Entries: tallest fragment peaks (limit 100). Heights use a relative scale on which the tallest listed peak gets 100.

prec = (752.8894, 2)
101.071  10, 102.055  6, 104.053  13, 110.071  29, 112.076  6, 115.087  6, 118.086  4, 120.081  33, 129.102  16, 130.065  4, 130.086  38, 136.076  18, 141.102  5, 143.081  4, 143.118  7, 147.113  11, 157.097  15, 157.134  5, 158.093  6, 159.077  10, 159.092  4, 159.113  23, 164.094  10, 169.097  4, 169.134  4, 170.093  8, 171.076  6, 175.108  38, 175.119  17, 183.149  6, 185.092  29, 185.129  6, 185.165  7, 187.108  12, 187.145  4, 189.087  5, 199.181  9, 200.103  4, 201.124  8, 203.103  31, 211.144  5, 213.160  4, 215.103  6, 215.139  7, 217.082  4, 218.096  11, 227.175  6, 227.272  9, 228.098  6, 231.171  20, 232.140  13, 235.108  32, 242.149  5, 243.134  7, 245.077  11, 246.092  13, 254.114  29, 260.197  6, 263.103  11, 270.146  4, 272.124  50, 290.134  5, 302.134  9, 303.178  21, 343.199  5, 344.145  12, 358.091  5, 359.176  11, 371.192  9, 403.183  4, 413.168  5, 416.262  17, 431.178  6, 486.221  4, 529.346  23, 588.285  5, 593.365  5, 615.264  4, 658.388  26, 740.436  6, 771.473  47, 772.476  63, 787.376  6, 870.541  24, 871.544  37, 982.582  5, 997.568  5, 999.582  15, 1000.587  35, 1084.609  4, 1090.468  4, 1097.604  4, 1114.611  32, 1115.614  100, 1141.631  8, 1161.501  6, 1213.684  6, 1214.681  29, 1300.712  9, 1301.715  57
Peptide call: DFTGSSGLFSFVLK
Reliability: 0.90
Not ruled out: none close
Elemental formula: C71H105N15O21
Intensity explained: 12%
Bond coverage: 8 of 13
Order taken from the database: D1-F2, S6-L8, S10-V12
What each peak is: 120.081 immonium F | 129.102 y1-H2O | 130.086 y1-NH3 | 147.113 y1 | 235.108 a2 | 260.197 y2 | 263.103 b2 | 593.365 y5 | 740.436 y6 | 997.568 y9 | 1084.609 y10 | 1141.631 y11

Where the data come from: Proteins were digested with trypsin. Precursor fragmentation: HCD.